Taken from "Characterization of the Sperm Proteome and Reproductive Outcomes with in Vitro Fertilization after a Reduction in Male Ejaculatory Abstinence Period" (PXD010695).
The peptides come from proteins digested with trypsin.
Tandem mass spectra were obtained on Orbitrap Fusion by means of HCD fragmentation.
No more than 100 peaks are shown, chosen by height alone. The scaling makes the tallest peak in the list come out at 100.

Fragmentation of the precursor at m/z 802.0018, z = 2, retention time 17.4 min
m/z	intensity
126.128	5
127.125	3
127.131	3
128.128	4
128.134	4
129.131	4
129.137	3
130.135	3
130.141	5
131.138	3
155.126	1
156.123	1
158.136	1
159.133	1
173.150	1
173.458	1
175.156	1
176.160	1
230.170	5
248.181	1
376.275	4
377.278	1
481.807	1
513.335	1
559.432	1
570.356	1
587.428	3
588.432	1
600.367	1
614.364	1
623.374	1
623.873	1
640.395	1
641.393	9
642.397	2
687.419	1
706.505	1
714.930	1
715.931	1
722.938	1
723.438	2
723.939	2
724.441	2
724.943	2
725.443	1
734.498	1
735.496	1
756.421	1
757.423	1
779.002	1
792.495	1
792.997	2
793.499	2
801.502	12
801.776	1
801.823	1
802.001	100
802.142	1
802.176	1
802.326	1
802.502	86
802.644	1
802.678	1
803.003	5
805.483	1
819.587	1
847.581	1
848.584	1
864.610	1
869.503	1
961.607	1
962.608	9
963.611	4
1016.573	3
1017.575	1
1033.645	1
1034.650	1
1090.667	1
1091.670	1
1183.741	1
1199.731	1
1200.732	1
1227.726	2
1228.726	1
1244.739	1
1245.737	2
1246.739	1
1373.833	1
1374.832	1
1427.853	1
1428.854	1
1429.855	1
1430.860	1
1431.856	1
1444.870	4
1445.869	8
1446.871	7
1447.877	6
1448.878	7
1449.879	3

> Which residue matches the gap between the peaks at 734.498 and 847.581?
Taking the difference yields 113.083, in agreement with leucine or isoleucine (L/I), residue mass 113.084.

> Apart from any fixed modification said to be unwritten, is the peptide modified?
Yes. Reportable: a TMT 6/10/11-plex tag on the N-terminus, a TMT 6/10/11-plex tag on K1 and a TMT 6/10/11-plex tag on K8.

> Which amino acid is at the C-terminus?
Lysine, written K.

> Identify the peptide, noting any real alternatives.
  (tmt)-K(tmt)FLDAGHK(tmt) (high, 99%)

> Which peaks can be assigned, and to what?
y1 = 376.28, y2 = 513.34, y3 = 570.36, y4 = 641.39, y5 = 756.42, y6 = 869.50, y7 = 1016.57, b1 = 587.43, b2 = 734.50, b3 = 847.58, b4 = 962.61, b4^2 = 481.81, b5 = 1033.65, b6 = 1090.67, b7 = 1227.73, b7^2 = 614.36, a1 = 559.43, a2 = 706.51, a3 = 819.59, a7 = 1199.73, precursor-18^2 = 793.00, precursor^2 = 802.00, whole tag = 230.17, reporter = 126.13, reporter = 127.13, reporter = 127.13, reporter = 128.13, reporter = 128.13, reporter = 129.13, reporter = 129.14, reporter = 130.14, reporter = 130.14, reporter = 131.14, y1 M+1 = 377.28, b1 M+1 = 588.43, y4 M+1 = 642.40, b2 M+1 = 735.50, y5 M+1 = 757.42, precursor-18^2 M+1 = 793.50, b3 M+1 = 848.58, b4 M+1 = 963.61, y7 M+1 = 1017.58, b5 M+1 = 1034.65, b6 M+1 = 1091.67, a7 M+1 = 1200.73, b7 M+1 = 1228.73